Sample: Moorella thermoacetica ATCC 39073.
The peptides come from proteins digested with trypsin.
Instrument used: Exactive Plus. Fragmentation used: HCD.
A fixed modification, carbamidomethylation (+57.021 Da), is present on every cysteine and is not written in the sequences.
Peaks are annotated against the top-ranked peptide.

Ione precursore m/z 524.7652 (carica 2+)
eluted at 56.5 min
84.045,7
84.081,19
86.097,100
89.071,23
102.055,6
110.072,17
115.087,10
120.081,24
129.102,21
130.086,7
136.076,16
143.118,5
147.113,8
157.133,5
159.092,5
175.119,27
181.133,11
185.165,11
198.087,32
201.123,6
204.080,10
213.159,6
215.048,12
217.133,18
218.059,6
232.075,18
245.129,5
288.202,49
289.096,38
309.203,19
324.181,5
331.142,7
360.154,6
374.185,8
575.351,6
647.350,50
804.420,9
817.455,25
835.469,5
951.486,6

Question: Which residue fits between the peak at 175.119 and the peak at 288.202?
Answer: The residue matching the gap of 113.083 is leucine or isoleucine (L/I), residue mass 113.084.

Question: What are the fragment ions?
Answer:
| m/z | ion |
|---|---|
| 86.097 | imm L/I |
| 120.081 | imm F |
| 175.119 | y1 |
| 204.080 | a2 |
| 217.133 | internal PF-CO |
| 218.059 | internal CG |
| 232.075 | b2 |
| 245.129 | internal PF |
| 288.202 | y2 |
| 289.096 | b3 |
| 324.181 | y5²⁺ |
| 331.142 | internal CGL |
| 360.154 | internal PFD |
| 647.350 | y5 |
| 817.455 | y7 |

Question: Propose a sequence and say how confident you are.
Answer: ACGLPFDLR [99%]

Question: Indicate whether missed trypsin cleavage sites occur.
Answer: Missed sites: 0.